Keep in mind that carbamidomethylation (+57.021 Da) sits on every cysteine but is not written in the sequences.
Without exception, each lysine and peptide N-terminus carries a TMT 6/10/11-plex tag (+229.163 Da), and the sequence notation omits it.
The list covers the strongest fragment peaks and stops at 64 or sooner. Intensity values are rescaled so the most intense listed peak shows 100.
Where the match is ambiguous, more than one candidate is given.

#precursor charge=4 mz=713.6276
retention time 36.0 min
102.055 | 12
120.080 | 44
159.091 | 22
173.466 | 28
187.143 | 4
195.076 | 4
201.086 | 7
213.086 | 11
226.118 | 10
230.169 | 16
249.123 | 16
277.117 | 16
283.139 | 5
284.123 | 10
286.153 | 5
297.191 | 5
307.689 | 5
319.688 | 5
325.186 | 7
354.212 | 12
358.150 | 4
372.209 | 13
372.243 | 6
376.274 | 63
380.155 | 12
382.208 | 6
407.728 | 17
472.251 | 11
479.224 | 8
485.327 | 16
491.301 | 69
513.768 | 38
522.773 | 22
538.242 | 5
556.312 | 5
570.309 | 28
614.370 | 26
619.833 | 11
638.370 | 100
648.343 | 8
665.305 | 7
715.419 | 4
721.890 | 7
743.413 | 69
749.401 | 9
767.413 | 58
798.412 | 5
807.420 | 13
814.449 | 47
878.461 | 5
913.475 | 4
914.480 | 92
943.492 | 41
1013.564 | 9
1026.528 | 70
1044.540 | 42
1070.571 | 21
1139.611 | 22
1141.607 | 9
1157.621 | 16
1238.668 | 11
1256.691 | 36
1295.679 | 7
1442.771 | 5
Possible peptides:
- AAIEEAETIVWNGPAGVFEFDK (0.99)
Mods: only the fixed ones; Calculated monoisotopic mass: 2850.4846 Da; Share of listed intensity explained: 78%; Backbone bonds with an ion: 19 of 21; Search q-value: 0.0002; Protein: Phosphoglycerate kinase (CTHT_0037370, G0S7X8); Protein positions: 326-347; Observed mass: 2850.481 Da; Order not fixed by the main ion series: A1-A2, G16-V17
Peak labels:
| m/z | ion |
|---|---|
| 376.274 | y(1) |
| 491.301 | y(2) |
| 638.370 | y(3) |
| 319.688 | y(3)(2+) |
| 767.413 | y(4) |
| 914.480 | y(5) |
| 1070.571 | y(7) |
| 1141.607 | y(8) |
| 1238.668 | y(9) |
| 619.833 | y(9)(2+) |
| 1295.679 | y(10) |
| 648.343 | y(10)(2+) |
| 798.412 | y(12)(2+) |
| 372.243 | b(2) |
| 485.327 | b(3) |
| 614.370 | b(4) |
| 743.413 | b(5) |
| 814.449 | b(6) |
| 943.492 | b(7) |
| 1044.540 | b(8) |
| 1157.621 | b(9) |
| 1256.691 | b(10) |
| 1442.771 | b(11) |
| 749.401 | y(4)-H2O |
| 1026.528 | b(8)-H2O |
| 1139.611 | b(9)-H2O |
| 715.419 | a(5) |
| 201.086 | internal-EA |
| 226.118 | internal-GPA |
| 249.123 | internal-FE-CO |
| 277.117 | internal-FE |
| 283.139 | internal-GPAG |
| 286.153 | internal-VW |
| 325.186 | internal-PAGV |
| 358.150 | internal-WNG |
| 102.055 | imm. E |
| 120.080 | imm. F |
| 159.091 | imm. W |
| 230.169 | intact tag |

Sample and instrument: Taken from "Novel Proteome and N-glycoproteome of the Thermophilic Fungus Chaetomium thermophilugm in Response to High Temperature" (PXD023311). The analysed material came from Thermochaetoides thermophila. Digested with trypsin. Fragmentation by HCD; spectra measured on Q Exactive Plus.